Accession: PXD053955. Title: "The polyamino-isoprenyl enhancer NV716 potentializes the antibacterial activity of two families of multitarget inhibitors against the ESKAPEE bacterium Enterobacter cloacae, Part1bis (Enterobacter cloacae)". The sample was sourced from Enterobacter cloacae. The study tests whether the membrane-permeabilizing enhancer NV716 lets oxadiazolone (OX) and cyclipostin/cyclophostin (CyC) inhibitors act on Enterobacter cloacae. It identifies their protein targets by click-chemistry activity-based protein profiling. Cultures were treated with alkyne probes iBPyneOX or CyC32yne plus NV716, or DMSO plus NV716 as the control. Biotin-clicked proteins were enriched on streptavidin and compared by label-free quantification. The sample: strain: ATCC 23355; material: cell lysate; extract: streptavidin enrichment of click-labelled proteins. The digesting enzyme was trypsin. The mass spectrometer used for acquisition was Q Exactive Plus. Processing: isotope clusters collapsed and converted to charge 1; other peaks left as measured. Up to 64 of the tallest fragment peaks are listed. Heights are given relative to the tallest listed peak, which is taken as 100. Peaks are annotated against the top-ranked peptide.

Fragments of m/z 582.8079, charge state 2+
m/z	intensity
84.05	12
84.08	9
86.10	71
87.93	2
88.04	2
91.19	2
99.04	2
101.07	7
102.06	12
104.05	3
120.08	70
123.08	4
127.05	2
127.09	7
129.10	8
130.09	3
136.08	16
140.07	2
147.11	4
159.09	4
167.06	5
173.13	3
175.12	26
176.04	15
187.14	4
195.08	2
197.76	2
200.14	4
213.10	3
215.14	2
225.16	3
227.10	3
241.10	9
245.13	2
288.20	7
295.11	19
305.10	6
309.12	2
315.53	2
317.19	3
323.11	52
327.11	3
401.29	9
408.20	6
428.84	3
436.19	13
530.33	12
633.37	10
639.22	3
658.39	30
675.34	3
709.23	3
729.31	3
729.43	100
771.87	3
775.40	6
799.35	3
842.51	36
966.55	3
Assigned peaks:
ion	m/z
immonium E-H2O	84.05
immonium L/I	86.10
immonium Q	101.07
immonium E	102.06
immonium M	104.05
immonium F	120.08
y1	175.12
b1	176.04
y2	288.20
a2	295.11
b2-H2O	305.10
b2	323.11
y3	401.29
a3	408.20
b3	436.19
y4	530.33
y5	658.39
y6	729.43
y7	842.51
Matches:
1) [Formyl]-M[Oxidation]FLAQEIIR, probability 90%
Calculated mass: 1163.6009 Da
Share of listed intensity explained: 76%
Bond coverage: 8 of 8
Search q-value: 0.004
Species: Enterobacter cloacae
Stretches of unproven order: none